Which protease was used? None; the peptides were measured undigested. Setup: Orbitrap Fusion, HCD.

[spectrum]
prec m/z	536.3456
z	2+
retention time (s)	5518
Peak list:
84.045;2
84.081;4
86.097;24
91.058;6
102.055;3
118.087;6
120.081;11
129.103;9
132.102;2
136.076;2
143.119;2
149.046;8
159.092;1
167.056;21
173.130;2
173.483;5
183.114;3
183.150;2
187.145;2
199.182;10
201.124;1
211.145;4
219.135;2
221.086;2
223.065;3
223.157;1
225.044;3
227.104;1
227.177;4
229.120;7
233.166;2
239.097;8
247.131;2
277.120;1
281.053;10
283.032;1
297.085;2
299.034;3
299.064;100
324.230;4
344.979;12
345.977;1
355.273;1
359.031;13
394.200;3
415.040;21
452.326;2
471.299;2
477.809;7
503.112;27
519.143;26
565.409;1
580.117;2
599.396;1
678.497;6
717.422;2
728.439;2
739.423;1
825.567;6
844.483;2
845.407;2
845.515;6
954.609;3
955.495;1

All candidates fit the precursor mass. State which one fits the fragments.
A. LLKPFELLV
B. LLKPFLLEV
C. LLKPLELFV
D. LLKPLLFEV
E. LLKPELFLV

Final answer: D, LLKPLLFEV. Matched b and y ions by option: 10 for A, 11 for B, 9 for C, 13 for D and 8 for E.

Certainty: 98%
Peak annotations:
mz,ion
86.097,imm(L/I)
120.081,imm(F)
199.182,a(2)
229.120,y(2)-H2O
477.809,b(8)²⁺
845.515,y(7)
118.087,y(1)
825.567,b(7)
678.497,b(6)
324.230,int. PLL
227.177,b(2)
84.081,imm(K-NH3)
954.609,b(8)
102.055,imm(E)
394.200,y(3)
84.045,imm(E-H2O)
717.422,y(6)
471.299,int. PLLF
247.131,y(2)
452.326,b(4)
355.273,b(3)
565.409,b(5)